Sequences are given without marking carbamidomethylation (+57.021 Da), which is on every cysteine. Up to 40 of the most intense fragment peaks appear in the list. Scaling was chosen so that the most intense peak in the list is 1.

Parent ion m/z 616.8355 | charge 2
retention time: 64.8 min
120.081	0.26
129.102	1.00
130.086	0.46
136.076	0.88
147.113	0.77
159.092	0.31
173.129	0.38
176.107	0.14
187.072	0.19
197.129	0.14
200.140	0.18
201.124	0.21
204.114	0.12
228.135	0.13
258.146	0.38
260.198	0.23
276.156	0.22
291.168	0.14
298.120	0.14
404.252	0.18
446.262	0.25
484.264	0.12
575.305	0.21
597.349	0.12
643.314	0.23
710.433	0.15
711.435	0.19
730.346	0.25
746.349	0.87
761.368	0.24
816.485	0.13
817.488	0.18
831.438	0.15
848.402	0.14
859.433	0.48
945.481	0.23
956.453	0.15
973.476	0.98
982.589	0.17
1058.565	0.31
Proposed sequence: RPTFDELNIK (probable)
Modifications: none | Molecular formula: C55H89N15O17 | Precursor error: +0.3 ppm | Intensity explained: 47% | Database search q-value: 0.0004 | Source protein: Outer membrane protein beta-barrel domain-containing protein (HMPREF0397_1133, D5RD48) | Location: 58-67 | Protein's organism: Fusobacterium nucleatum
Peak labels:
imm. F	120.081
y1-18	129.102
y1-17	130.086
y1	147.113
y2	260.198
b4-18	484.264
b6	746.349
a7	831.438
b7	859.433
a8	945.481
b8-17	956.453
b8	973.476

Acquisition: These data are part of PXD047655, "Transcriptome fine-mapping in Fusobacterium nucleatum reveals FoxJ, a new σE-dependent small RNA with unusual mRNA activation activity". The sample under study is from Fusobacterium nucleatum subsp. nucleatum ATCC 23726. The sample: strain: ATCC 23726; material: cells; genome: NZ_CP028109.1. The proteins underwent trypsin digestion. Peptides were fragmented with HCD and the spectra were recorded on Orbitrap Fusion.